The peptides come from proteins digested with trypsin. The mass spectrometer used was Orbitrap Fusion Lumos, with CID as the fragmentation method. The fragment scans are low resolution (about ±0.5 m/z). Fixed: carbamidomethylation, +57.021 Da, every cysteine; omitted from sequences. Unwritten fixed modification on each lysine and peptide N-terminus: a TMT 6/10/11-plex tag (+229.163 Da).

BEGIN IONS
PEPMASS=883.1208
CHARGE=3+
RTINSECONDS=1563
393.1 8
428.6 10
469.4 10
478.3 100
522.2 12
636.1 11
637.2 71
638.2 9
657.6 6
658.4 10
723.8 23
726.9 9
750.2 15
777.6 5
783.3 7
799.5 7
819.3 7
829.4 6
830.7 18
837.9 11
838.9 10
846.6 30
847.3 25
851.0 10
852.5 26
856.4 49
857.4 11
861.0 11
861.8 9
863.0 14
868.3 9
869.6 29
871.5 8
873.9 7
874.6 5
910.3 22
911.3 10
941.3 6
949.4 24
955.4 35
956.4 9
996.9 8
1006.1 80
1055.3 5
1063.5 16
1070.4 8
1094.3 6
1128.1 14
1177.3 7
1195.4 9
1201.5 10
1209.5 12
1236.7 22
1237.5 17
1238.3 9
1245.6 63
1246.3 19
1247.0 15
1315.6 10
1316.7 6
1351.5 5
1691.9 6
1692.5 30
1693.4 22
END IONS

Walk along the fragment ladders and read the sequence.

Precursor record: m/z 883.1208 | charge 3+ | neutral mass 2646.341 Da.

y ions read from the C-terminal end; the starting point is water plus a proton (19.018):
y? 856.4: +837.4 = a stretch of undetermined residues
y? 955.4: +99.0 = V
y? 1070.4: +115.0 = D
y? 1201.5: +131.1 = M
y? 1315.6: +114.1 = N
From the last y ion to the whole peptide (MH+): 1331.7 = a stretch of undetermined residues

In the b series, reading runs from the N-terminus and begins at a proton (1.007):
b1 393.1: +392.1 = Y with the terminal +229.16
b2 522.2: +129.1 = E
b3 637.2: +115.0 = D
b4 750.2: +113.0 = L/I
b5 910.3: +160.1 = C(+57.02)
b7 1094.3: +184.0 = a gap, perhaps A + L/I, or P + S
b8 1195.4: +101.1 = T
b? 1692.5: +497.1 = a stretch of undetermined residues

Joining the ladders at b 1195.4 and y 1315.6: 137.4 = H

The steps fix YEDLC[gap 184.0]THNMDV[gap 837.4], where a mass stands for residues that they leave open. Mass does not tell L from I, so L stands for either.

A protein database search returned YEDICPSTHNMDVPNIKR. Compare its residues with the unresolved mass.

PS weighs 184.085, for the gap of 184.0.
PNIK[TMT6plex]R weighs 837.539, for the gap of 837.4.
Total: 2646.330 Da calculated, 2646.341 Da from the precursor.

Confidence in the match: 0.99
Peaks accounted for: [(393.1, "b1"), (428.6, "y5++"), (478.3, "y6++"), (522.2, "b2"), (637.2, "b3"), (638.2, "b3 M+1"), (657.6, "b9-H2O++"), (658.4, "y9++"), (723.8, "b10++"), (726.9, "y10++"), (750.2, "b4"), (777.6, "y11++"), (837.9, "b12-H2O++"), (846.6, "b12++"), (856.4, "y5"), (857.4, "y5 M+1"), (869.6, "y13++"), (910.3, "b5"), (911.3, "b5 M+1"), (949.4, "y14++"), (955.4, "y6"), (956.4, "y6 M+1"), (996.9, "y15-H2O++"), (1006.1, "y15++"), (1063.5, "y16++"), (1070.4, "y7"), (1094.3, "b7"), (1128.1, "y17++"), (1177.3, "b8-H2O"), (1195.4, "b8"), (1201.5, "y8"), (1315.6, "y9"), (1316.7, "y9 M+1"), (1692.5, "b12"), (1693.4, "b12 M+1")]